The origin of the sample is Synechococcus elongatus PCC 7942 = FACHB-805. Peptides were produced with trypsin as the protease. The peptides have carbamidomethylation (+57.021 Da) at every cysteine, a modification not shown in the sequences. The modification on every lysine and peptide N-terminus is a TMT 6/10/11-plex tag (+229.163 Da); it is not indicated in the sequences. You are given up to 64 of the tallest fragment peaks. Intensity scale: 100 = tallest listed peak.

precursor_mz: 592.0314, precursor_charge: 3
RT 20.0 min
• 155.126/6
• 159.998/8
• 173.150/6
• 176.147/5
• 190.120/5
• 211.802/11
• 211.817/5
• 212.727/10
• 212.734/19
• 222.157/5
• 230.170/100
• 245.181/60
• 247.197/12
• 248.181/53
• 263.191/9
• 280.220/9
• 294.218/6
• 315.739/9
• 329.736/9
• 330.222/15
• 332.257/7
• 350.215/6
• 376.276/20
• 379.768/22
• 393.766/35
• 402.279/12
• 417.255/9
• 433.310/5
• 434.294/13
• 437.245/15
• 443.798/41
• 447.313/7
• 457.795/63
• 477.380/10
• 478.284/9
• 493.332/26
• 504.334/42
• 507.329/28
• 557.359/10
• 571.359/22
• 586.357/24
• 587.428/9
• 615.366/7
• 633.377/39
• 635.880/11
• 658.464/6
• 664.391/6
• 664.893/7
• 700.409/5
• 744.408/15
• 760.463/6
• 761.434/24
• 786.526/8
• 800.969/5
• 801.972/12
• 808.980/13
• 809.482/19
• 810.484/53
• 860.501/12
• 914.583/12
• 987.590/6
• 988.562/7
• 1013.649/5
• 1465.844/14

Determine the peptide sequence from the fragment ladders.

The precursor m/z of 592.0314 at charge 3+ translates to a neutral mass of 1773.072 Da.

Stepping through the y ions from the C-terminus, beginning from water plus a proton (19.018):
y1 376.276: +357.258 = K(+229.16)
y2 447.313: +71.037 = A
y3 504.334: +57.021 = G
y4 633.377: +129.043 = E
y5 761.434: +128.057 = Q
y6 860.501: +99.067 = V
y7 988.562: +128.061 = Q
Last y ion to MH+: 785.52 = an unresolved gap

b fragments, read from the N-terminus, starting with one proton (1.007):
b1 587.428: +586.421 = K(+229.16) with the terminal +229.16
b2 658.464: +71.036 = A
b3 786.526: +128.062 = Q
b4 914.583: +128.057 = Q
b5 1013.649: +99.066 = V

The matching peptide is KAQQVQEGAK; 1773.072 Da is its calculated mass.

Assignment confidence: 0.99
Fragment matches: tag ion = 230.170 | b1++ = 294.218 | b2++ = 329.736 | y1 = 376.276 | b3++ = 393.766 | y2 = 447.313 | b4++ = 457.795 | y3 = 504.334 | b5++ = 507.329 | b6++ = 571.359 | parent-NH3+++ = 586.357 | b1 = 587.428 | y4-H2O = 615.366 | y4 = 633.377 | b7++ = 635.880 | b2 = 658.464 | b8++ = 664.391 | b8++ 13C = 664.893 | y5-NH3 = 744.408 | y5 = 761.434 | b3 = 786.526 | y6 = 860.501 | b4 = 914.583 | y7 = 988.562 | b5 = 1013.649